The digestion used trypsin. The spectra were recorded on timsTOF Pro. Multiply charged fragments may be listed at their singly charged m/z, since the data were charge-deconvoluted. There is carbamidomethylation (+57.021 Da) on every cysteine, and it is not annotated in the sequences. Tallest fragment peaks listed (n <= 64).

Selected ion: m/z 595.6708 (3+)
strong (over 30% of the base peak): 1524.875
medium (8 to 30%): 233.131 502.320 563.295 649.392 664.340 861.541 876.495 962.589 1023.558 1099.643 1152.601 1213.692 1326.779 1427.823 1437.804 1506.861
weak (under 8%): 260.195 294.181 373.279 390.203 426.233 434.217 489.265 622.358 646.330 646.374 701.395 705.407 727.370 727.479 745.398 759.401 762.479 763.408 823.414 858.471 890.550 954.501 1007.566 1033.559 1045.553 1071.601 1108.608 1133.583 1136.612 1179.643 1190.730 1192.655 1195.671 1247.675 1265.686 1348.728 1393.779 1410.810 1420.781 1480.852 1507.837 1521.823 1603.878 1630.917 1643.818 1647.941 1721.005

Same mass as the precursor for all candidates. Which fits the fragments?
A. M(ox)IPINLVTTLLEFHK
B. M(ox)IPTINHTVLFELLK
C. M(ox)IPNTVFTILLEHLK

It's B: M(ox)IPTINHTVLFELLK. Matched ions (b and y): 2 for A, 15 for B and 4 for C.

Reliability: 99%
Labelled peaks: 260.195 -> y2 | 373.279 -> y3 | 502.320 -> y4 | 649.392 -> y5 | 762.479 -> y6 | 861.541 -> y7 | 962.589 -> y8 | 1099.643 -> y9 | 1213.692 -> y10 | 1326.779 -> y11 | 1427.823 -> y12 | 1524.875 -> y13 | 823.414 -> b7 | 1136.612 -> b10 | 763.408 -> b13++ | 1195.671 -> y10-H2O | 1410.810 -> y12-NH3 | 705.407 -> y12-H2O++ | 1506.861 -> y13-H2O | 1507.837 -> y13-NH3 | 294.181 -> b3-CH4SO | 622.358 -> b6-CH4SO | 1265.686 -> b11-H2O | 1348.728 -> b12-CH4SO | 233.131 -> a2 | 390.203 -> int(LFE) | 426.233 -> int(PTIN) | 563.295 -> int(PTINH) | 664.340 -> int(PTINHT)